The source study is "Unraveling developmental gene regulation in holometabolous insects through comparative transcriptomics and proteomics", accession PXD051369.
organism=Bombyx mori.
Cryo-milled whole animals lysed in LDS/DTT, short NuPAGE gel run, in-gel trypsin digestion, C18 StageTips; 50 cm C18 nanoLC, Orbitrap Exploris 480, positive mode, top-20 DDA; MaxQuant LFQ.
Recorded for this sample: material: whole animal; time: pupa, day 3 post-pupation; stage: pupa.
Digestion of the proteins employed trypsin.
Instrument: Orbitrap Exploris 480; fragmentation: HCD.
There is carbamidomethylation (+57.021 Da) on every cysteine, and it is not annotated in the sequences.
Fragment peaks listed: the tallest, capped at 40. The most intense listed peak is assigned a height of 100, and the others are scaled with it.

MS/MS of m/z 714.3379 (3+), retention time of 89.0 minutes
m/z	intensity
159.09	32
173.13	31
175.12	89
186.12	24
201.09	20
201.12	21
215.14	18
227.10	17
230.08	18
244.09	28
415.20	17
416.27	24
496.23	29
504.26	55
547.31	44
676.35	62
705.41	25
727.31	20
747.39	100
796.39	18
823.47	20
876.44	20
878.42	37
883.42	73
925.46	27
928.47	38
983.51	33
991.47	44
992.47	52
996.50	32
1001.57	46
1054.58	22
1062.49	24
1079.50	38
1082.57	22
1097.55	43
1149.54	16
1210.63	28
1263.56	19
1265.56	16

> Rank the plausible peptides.
RPYSPFQDASNMAEMAVAR
ID confidence: 99%

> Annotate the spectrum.
175.12 (y1), 201.09 (int. AE), 244.09 (int. QD), 416.27 (y4), 496.23 (b8++), 504.26 (b4), 547.31 (y5), 676.35 (y6), 747.39 (y7), 876.44 (b7), 878.42 (y8), 991.47 (b8), 992.47 (y9), 1062.49 (b9), 1079.50 (y10), 1149.54 (b10), 1263.56 (b11), 1265.56 (y12)
Probably co-isolated: MSLTISSLEYER, 2+, precursor 714.86. Ions: 796.39 (y6), 883.42 (y7), 996.50 (y8), 1097.55 (y9), 1210.63 (y10)